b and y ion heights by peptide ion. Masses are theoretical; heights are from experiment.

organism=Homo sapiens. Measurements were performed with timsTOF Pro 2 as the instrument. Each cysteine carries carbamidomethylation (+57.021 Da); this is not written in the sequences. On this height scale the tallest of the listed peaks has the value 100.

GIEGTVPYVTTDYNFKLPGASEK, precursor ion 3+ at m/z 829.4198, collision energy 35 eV
	300.155 = 26 "b3"
	357.177 = 57 "b4"
	363.187 = 41 "y3"
	458.225 = 59 "b5"
	557.293 = 39 "b6"
	588.299 = 47 "y6"
	654.346 = 33 "b7"
	701.383 = 18 "y7"
	785.891 = 58 "y14^2+"
	829.478 = 21 "y8"
	835.425 = 19 "y15^2+"
	893.438 = 58 "b16^2+"
	916.957 = 9 "y16^2+"
	965.483 = 100 "y17^2+"
	976.546 = 21 "y9"
	1015.017 = 45 "y18^2+"
	1065.541 = 21 "y19^2+"
	1090.589 = 28 "y10"
	1094.052 = 9 "y20^2+"
	1158.573 = 53 "y21^2+"
	1253.652 = 27 "y11"
	1368.679 = 21 "y12"
	1469.727 = 26 "y13"
	1570.775 = 38 "y14"

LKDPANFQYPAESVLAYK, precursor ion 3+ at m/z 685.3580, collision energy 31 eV
	310.176 = 46 "y2"
	357.213 = 13 "b3"
	381.213 = 56 "y3"
	393.711 = 66 "b7^2+"
	454.266 = 33 "b4"
	457.740 = 29 "b8^2+"
	489.269 = 82 "y9^2+"
	494.297 = 29 "y4"
	525.303 = 78 "b5"
	539.272 = 96 "b9^2+"
	570.800 = 30 "y10^2+"
	593.366 = 92 "y5"
	623.317 = 68 "b11^2+"
	639.346 = 72 "b6"
	680.398 = 41 "y6"
	687.838 = 63 "b12^2+"
	809.440 = 62 "y7"
	880.477 = 13 "y8"
	906.944 = 27 "y16^2+"
	914.473 = 62 "b8"
	977.530 = 100 "y9"
	1077.536 = 32 "b9"
	1140.594 = 13 "y10"
	1245.626 = 34 "b11"

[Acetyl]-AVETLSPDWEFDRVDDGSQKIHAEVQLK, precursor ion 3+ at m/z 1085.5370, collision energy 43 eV
	342.166 = 86 "b3"
	388.255 = 40 "y3"
	443.214 = 17 "b4"
	556.298 = 66 "b5"
	643.330 = 42 "b6"
	669.380 = 55 "y12^2+"
	687.404 = 69 "y6"
	1200.601 = 100 "y20^2+"
	1306.641 = 13 "y22^2+"
	1350.157 = 47 "y23^2+"
	1384.644 = 53 "b24^2+"
	1457.223 = 13 "y25^2+"